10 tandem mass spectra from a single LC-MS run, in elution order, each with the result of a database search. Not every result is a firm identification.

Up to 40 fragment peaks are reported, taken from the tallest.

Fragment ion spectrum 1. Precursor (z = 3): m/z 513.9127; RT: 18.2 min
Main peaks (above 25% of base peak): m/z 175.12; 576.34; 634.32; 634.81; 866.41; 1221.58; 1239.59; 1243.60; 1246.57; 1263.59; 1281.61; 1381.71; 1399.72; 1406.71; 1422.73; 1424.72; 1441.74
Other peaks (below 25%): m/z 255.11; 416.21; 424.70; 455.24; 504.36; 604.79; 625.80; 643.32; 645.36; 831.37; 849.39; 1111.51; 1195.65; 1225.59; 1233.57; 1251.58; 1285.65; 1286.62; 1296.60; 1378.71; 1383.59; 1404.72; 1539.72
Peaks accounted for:
y1: 175.12
b2: 576.34
b7(2+): 625.80
y7-98: 866.41
b3-18: 645.36
b7-17: 1233.57
b8-98(2+): 634.32
p: 1539.72
Best match: (+304.21)-RDSTS(+79.97)YRDR - low, 40%; or (+304.21)-RDS(+79.97)TSYRDR - very low, 35%; or (+304.21)-RDST(+79.97)SYRDR - very low, 15%

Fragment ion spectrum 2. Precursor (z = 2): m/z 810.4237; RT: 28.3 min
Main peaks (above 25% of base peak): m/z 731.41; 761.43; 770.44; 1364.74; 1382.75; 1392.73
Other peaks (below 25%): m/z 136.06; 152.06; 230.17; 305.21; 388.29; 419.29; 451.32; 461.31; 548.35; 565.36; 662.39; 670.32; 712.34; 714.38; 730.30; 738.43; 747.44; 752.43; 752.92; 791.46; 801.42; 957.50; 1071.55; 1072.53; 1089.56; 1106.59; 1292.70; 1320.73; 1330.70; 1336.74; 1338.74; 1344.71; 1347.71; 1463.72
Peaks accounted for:
y1: 451.32
y2: 565.36
y4: 791.46
b1: 461.31
b2: 548.35
b3: 662.39
b4-98: 731.41
b6-98: 957.50
b7-98: 1071.55
p-98(2+): 761.43
p-18(2+): 801.42
whole tag: 305.21
Best match: (+304.21)-RSNS(+79.97)PENK(+304.21) - very high, 99%
Chemical formula: C52[13C]14H113N16[15N]4O24P
Bonds covered: 6 of 7

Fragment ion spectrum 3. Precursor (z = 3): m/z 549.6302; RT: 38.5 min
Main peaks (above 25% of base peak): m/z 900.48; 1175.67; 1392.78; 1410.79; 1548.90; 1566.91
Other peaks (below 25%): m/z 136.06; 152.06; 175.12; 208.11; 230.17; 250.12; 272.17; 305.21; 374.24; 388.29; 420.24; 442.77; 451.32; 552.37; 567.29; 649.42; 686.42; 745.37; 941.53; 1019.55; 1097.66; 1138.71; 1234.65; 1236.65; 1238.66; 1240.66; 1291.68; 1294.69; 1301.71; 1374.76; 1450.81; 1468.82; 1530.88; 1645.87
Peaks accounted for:
y1: 451.32
y2: 552.37
y3: 649.42
y8: 1175.67
b6-98: 900.48
whole tag: 305.21
Best match: (+304.21)-S(+79.97)DRGPTPTK(+304.21) - high, 85%; or (+304.21)-SDRGPT(+79.97)PTK(+304.21) - very low, 10%
Chemical formula: C55[13C]14H118N15[15N]4O24P
Bonds covered: 4 of 8

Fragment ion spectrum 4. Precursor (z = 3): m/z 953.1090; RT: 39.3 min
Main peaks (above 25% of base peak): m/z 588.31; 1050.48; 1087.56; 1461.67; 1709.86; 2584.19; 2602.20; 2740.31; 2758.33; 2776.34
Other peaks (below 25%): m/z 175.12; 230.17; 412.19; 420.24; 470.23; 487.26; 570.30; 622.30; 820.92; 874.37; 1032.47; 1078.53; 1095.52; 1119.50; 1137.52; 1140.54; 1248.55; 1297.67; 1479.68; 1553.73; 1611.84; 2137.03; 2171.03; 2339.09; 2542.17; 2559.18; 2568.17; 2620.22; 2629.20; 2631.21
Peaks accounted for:
y1: 175.12
y4: 487.26
y5: 588.31
y9: 1050.48
b1: 420.24
b3: 622.30
b9(2+): 820.92
y4-17: 470.23
y5-18: 570.30
y9-18: 1032.47
y10-98: 1119.50
y11-98: 1248.55
y13-98: 1461.67
b10-98: 1709.86
Best match: (+304.21)-DSDK(+304.21)EDGRES(+79.97)PSYDTPSQR - very high, 98%
Chemical formula: C102[13C]14H184N29[15N]4O48P
Bonds covered: 7 of 18

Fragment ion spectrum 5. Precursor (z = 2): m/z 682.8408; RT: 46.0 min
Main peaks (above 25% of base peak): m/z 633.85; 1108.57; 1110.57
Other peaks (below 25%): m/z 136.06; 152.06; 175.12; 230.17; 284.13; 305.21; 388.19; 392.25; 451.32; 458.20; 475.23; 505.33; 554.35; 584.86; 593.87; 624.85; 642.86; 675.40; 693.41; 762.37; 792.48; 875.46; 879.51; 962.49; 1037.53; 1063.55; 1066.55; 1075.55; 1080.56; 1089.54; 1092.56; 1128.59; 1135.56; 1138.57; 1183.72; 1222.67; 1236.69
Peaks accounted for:
y1: 175.12
b1: 392.25
b2: 505.33
b4: 693.41
b5: 792.48
b6: 879.51
y4-98: 388.19
y5-98: 475.23
y8-98: 762.37
y9-98: 875.46
b4-18: 675.40
p-98(2+): 633.85
whole tag: 305.21
Best match: (+304.21)-SISTVSS(+79.97)GSR - low, 50%; or (+304.21)-SISTVSSGS(+79.97)R - low, 45%

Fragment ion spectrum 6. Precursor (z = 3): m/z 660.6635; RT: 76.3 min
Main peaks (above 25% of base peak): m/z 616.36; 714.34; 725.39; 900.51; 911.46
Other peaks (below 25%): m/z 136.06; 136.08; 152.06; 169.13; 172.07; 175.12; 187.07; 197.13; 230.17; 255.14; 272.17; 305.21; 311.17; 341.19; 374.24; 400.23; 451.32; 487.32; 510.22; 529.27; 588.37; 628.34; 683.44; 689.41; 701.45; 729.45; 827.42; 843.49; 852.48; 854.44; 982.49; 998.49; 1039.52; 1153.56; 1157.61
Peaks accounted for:
y1: 175.12
y2: 272.17
y4: 400.23
y5: 529.27
y6: 628.34
y7: 725.39
y8: 854.44
y9: 911.46
y10: 982.49
y11: 1039.52
y12: 1153.56
b3: 714.34
b4: 827.42
b6: 998.49
y2-17: 255.14
b2-98: 487.32
b3-98: 616.36
b4-98: 729.45
b5-98: 843.49
b6-98: 900.51
b9-98: 1157.61
internal-PV-28: 169.13
internal-NG: 172.07
internal-GE: 187.07
internal-PV: 197.13
whole tag: 305.21
Best match: (+304.21)-S(+79.97)LELNGAGEPVEGAPR - very high, 99%
Chemical formula: C75[13C]7H136N21[15N]2O31P
Bonds covered: 12 of 15

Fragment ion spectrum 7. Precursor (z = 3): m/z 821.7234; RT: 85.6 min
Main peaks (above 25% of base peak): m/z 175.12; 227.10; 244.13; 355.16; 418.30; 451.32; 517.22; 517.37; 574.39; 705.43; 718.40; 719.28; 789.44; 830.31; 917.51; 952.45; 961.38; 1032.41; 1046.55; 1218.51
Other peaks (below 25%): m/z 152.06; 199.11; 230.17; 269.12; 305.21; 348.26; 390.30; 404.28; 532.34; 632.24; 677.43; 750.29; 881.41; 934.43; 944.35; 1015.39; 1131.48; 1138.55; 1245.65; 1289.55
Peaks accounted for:
y1: 175.12
y3: 517.22
y4: 632.24
y5: 719.28
y7: 961.38
y8: 1032.41
y9: 1131.48
y10: 1218.51
y11: 1289.55
b1: 418.30
b2: 517.37
b3: 574.39
b4: 705.43
b6: 917.51
b7: 1046.55
b9: 1245.65
y6-17: 830.31
y7-17: 944.35
y8-17: 1015.39
a1: 390.30
a4: 677.43
internal-PE-28: 199.11
internal-PE: 227.10
internal-PEQ: 355.16
whole tag: 305.21
Best match: (+304.21)-LVGMDPEQASVANQSDY(+79.97)VR - very high, 98%
Chemical formula: C95[13C]7H165N26[15N]2O38PS
Bonds covered: 15 of 18

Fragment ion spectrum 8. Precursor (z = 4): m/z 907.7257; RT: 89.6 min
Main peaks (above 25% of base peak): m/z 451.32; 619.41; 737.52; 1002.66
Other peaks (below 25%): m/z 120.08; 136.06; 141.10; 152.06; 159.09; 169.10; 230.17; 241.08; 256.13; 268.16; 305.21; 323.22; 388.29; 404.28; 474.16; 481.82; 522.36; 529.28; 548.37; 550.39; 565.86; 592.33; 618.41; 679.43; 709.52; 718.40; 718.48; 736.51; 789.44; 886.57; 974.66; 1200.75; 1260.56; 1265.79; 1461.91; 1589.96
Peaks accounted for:
y1: 451.32
y2: 522.36
y3: 619.41
y4: 718.48
y6: 886.57
b1: 737.52
b4: 1002.66
b7-98: 1265.79
b9-98: 1461.91
b10-98: 1589.96
a1: 709.52
a4: 974.66
internal-PA-28: 141.10
internal-PA: 169.10
internal-PAV: 268.16
W immonium: 159.09
whole tag: 305.21
Best match: (+304.21)-K(+304.21)PPAPPS(+79.97)PVQSQSPSTNWS(+79.97)PAVPAK(+304.21) - low, 40%; or (+304.21)-K(+304.21)PPAPPS(+79.97)PVQSQS(+79.97)PSTNWSPAVPAK(+304.21) - very low, 25%; or (+304.21)-K(+304.21)PPAPPS(+79.97)PVQS(+79.97)QSPSTNWSPAVPAK(+304.21) - very low, 5%; or (+304.21)-K(+304.21)PPAPPS(+79.97)PVQSQSPS(+79.97)TNWSPAVPAK(+304.21) - very low, 5%; or something else - very low, 25%

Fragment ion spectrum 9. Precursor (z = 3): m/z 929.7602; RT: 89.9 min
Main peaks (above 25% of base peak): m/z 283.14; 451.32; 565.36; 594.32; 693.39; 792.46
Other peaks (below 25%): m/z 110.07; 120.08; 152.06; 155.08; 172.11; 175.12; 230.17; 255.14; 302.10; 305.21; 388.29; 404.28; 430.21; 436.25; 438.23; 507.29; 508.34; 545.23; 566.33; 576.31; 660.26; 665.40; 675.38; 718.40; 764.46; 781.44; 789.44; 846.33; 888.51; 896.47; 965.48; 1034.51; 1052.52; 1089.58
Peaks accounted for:
y1: 451.32
y2: 565.36
y4: 781.44
y5: 896.47
b1: 436.25
b2: 507.29
b3: 594.32
b4: 693.39
b5: 792.46
y6-98: 965.48
y7-98: 1052.52
b3-18: 576.31
b4-18: 675.38
a3: 566.33
a4: 665.40
a5: 764.46
internal-PG: 155.08
internal-PGQ: 283.14
internal-DDA: 302.10
internal-PGQF: 430.21
internal-PGQFD: 545.23
internal-PGQFDD: 660.26
F immonium: 120.08
whole tag: 305.21
Best match: (+304.21)-MASVVPGQFDDADSS(+79.97)DSENK(+304.21) - moderate, 80%; or (+304.21)-MASVVPGQFDDADS(+79.97)SDSENK(+304.21) - very low, 15%

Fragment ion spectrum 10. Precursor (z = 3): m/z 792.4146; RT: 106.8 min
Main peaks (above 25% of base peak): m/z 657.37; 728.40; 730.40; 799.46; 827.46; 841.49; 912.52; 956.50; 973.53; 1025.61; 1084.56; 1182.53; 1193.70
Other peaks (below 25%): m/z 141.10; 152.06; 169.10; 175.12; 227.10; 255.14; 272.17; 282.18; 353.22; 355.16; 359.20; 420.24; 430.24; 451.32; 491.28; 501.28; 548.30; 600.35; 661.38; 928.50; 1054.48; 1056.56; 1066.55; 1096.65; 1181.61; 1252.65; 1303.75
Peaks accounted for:
y1: 175.12
y2: 272.17
y3: 359.20
y4: 430.24
y5: 501.28
y6: 600.35
y7: 657.37
y8: 728.40
y9: 841.49
y10: 912.52
y11: 1025.61
y12: 1096.65
y13: 1193.70
b1: 420.24
b2: 491.28
b3: 548.30
b4: 661.38
b7: 1054.48
b8: 1182.53
y2-17: 255.14
y14-18: 1303.75
b5-98: 730.40
b6-98: 827.46
b7-98: 956.50
b8-98: 1084.56
b9-98: 1181.61
b10-98: 1252.65
internal-PA-28: 141.10
internal-PA: 169.10
internal-PE: 227.10
internal-PAL: 282.18
internal-PALA: 353.22
internal-PEQ: 355.16
Best match: (+304.21)-DAGLS(+79.97)PEQPALALAGVAASPR - very high, 99%
Chemical formula: C94[13C]7H169N26[15N]2O35P
Bonds covered: 18 of 20

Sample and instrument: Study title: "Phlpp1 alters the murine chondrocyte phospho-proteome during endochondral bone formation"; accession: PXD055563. Source organism: Mus musculus. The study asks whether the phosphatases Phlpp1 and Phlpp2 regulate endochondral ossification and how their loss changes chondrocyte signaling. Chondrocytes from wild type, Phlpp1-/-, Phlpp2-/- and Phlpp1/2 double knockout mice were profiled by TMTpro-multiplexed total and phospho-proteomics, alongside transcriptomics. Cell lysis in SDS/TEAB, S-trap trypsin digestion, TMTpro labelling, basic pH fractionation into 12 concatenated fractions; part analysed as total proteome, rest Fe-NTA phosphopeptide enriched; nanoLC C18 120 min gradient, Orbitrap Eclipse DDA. Proteins were cut into peptides with trypsin.